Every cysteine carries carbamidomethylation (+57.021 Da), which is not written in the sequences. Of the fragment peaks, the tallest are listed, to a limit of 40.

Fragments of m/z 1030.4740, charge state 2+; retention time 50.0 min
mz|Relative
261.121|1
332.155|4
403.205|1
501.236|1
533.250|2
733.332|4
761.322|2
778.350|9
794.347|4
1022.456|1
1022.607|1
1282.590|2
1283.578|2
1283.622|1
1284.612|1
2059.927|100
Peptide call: PYAAFGGNPPFFFDQNDR
Est. probability: 90%
Other candidates: none
PTMs: none; Chemical formula: C97H126N24O27; Precursor error: +5.3 ppm; Explained intensity: 90%; Backbone bonds with an ion: 5 of 17; Taxon: Caulobacter vibrioides; Precursor neutral mass: 2058.933 Da
Fragment assignments: y6 (794.35), y10 (1282.59), b2 (261.12), b3 (332.16), b4 (403.21), b8 (778.35), b8-NH3 (761.32), precursor (2059.93)

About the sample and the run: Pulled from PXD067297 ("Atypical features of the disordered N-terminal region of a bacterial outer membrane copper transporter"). The biological material was derived from Caulobacter vibrioides NA1000. The sample: strain: NA1000; medium: PYE. Proteins were digested with trypsin. These spectra were measured on timsTOF Pro.